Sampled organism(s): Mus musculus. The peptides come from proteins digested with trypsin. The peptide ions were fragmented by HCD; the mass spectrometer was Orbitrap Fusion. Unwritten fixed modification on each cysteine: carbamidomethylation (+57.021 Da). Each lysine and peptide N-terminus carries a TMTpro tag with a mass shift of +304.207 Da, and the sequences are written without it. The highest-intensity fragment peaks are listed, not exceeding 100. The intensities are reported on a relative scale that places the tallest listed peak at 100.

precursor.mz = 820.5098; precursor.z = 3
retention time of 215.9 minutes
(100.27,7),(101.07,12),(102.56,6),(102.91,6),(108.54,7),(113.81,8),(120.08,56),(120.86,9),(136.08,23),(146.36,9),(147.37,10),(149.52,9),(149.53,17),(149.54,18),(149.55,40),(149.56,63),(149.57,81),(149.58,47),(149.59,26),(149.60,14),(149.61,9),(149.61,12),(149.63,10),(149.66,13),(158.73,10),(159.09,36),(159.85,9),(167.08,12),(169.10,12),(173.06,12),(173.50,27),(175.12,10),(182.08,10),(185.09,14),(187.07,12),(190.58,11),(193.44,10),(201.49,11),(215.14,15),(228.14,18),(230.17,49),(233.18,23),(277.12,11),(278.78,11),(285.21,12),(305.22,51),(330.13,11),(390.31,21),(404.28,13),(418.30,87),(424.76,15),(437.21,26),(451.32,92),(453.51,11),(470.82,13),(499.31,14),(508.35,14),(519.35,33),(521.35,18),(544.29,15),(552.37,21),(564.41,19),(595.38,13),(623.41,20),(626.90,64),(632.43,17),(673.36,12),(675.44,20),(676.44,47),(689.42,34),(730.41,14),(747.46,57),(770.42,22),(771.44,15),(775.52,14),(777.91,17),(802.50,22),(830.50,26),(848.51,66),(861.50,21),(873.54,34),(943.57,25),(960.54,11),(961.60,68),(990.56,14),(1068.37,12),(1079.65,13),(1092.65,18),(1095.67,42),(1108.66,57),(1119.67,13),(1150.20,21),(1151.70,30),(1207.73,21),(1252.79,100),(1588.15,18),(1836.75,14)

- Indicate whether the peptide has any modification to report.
  Modifications to report: none.

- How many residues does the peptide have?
  It contains 14 residues.

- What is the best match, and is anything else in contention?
  #1 LTLDTIFVPNTGKK, firm

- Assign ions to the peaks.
  120.08 is imm(F), 305.22 is cleaved tag, 390.31 is a1, 418.30 is b1, 451.32 is y1, 470.82 is y3^2, 519.35 is b2, 521.35 is y4^2, 626.90 is y6^2, 632.43 is b3, 676.44 is y7^2, 747.46 is b4, 830.50 is b5-18, 848.51 is b5, 961.60 is b6, 1108.66 is b7, 1207.73 is b8, 1252.79 is y6

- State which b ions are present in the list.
  b1, b2, b3, b4, b5, b6, b7 and b8.

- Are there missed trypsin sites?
  1, C-terminal to K13.